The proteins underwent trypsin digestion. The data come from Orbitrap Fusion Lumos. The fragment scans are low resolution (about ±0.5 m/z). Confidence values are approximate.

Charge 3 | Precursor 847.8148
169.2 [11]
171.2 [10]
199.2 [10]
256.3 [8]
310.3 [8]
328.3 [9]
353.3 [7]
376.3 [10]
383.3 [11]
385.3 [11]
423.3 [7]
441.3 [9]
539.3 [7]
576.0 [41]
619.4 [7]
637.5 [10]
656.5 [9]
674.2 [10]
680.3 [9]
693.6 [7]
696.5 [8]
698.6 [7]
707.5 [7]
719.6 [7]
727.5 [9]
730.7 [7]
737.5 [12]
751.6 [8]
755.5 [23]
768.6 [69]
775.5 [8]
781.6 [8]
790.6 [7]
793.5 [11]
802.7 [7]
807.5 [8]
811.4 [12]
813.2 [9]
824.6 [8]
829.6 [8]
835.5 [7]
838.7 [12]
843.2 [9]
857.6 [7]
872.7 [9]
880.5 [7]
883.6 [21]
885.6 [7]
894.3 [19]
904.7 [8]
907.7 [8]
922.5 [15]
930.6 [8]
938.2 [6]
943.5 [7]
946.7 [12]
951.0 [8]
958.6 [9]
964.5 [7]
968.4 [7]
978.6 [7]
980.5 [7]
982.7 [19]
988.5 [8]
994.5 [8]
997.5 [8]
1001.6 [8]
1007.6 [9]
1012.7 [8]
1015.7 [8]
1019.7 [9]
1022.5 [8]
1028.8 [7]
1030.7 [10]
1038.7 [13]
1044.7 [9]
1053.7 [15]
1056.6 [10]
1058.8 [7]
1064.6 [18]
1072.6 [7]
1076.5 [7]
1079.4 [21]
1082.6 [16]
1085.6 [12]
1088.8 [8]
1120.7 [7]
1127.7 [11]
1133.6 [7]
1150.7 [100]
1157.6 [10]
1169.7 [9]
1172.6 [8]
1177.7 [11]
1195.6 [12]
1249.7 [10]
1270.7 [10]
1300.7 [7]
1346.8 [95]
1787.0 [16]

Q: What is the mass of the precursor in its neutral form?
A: The value is 2540.423 Da, the product of (m/z − 1.00728) and 3.

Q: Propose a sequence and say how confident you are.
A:
  VVGEPSSVPETIPVPAVDPALIKAR (confidence 0.99)

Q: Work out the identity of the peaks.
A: y7 (768.6), y8 (883.6), y9 (982.7), y10 (1053.7), y11 (1150.7), y11^2+ (576.0), y12 (1249.7), y13 (1346.8), y13^2+ (674.2), y14^2+ (730.7), y17 (1787.0), y17^2+ (894.3), y18^2+ (943.5), y20^2+ (1030.7), y21^2+ (1079.4), b2 (199.2), b3 (256.3), b4 (385.3), b7 (656.5), b8 (755.5), b11 (1082.6), b12 (1195.6), b14^2+ (696.5), y7-NH3 (751.6), b8-H2O (737.5), b11-H2O (1064.6), b12-H2O (1177.7), a2 (171.2)

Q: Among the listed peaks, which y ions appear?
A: y7, y8, y9, y10, y11, y12, y13, y14, y17, y18, y20 and y21.

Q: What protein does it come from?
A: Centrosomal protein of 170 kDa protein B isoform X1 (CEP170B, A0ABM5FBR9), residues 553 to 577.

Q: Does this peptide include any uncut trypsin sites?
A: Yes: after K23 (1 in all).

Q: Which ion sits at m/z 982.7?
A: The ion y9 accounts for m/z 982.7: the last 9 residues (VDPALIKAR), charge 1+.